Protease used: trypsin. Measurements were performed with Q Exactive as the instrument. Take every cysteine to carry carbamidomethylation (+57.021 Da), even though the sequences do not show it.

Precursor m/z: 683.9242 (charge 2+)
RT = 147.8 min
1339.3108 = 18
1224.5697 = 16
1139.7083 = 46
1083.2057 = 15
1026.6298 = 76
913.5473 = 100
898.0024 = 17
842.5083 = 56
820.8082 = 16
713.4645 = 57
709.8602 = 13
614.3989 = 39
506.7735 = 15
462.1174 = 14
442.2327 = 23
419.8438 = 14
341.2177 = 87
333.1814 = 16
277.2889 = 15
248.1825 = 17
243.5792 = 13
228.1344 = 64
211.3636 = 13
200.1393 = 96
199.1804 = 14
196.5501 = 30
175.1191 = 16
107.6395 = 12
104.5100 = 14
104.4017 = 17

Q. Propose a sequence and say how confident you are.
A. NLLLAEVLNVIR (99%)

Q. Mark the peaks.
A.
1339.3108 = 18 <?>
1224.5697 = 16 <?>
1139.7083 = 46 <y10+>
1083.2057 = 15 <?>
1026.6298 = 76 <y9+>
913.5473 = 100 <y8+>
898.0024 = 17 <?>
842.5083 = 56 <y7+>
820.8082 = 16 <?>
713.4645 = 57 <y6+>
709.8602 = 13 <?>
614.3989 = 39 <y5+>
506.7735 = 15 <?>
462.1174 = 14 <?>
442.2327 = 23 <?>
419.8438 = 14 <?>
341.2177 = 87 <b3+>
333.1814 = 16 <?>
277.2889 = 15 <?>
248.1825 = 17 <?>
243.5792 = 13 <?>
228.1344 = 64 <b2+>
211.3636 = 13 <?>
200.1393 = 96 <a2+>
199.1804 = 14 <?>
196.5501 = 30 <?>
175.1191 = 16 <y1+>
107.6395 = 12 <?>
104.5100 = 14 <?>
104.4017 = 17 <?>

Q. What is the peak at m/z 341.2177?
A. m/z 341.2177 is assigned as b3+, that is, the first 3 residues (NLL), charge 1+.

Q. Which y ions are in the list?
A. y1, y5, y6, y7, y8, y9 and y10.

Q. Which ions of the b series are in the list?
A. b2 and b3.